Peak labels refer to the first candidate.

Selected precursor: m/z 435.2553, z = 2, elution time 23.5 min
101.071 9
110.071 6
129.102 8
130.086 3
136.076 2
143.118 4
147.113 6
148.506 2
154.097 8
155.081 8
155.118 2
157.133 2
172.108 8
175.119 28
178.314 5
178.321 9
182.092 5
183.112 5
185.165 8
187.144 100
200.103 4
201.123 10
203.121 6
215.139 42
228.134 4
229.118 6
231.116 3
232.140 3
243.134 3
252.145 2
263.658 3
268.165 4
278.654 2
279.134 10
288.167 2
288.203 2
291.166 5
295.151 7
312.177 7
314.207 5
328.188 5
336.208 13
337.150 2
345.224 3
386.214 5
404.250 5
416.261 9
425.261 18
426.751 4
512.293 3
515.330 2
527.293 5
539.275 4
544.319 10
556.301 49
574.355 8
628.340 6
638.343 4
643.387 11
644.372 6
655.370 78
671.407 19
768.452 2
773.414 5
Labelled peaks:
ion	m/z
a2	187.144
y5	655.370
y4	556.301
b2	215.139
y1	175.119
y3	425.261
y2	312.177
y2-NH3	295.151
Imm-H	110.071
int(VM-CO)	203.121
y5++	328.188
b3	314.207
y4-NH3	539.275
y5-NH3	638.343
int(VM)	231.116
y4++	278.654
y6	768.452
Interpretation: TLVMIHR
Probability correct: 99%
Modifications: none
Formula: C38H68N12O9S
Mass error: +0.9 ppm
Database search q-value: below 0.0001
Neutral mass: 868.496 Da
Stretches of unproven order: none
Looks chimeric with: QAPGLLGSK (2+, m/z 435.76): y1 147.113, b2 200.103, y3 291.166, y4 404.250, y6 574.355, y7 671.407

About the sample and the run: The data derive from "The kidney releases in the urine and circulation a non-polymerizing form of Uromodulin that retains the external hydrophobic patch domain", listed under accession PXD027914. Conditions of this sample: organism: Homo sapiens; method: Orbitrap Fusion Lumos, trypsin digest, EThcD. enzyme=trypsin. Peptide fragmentation: HCD.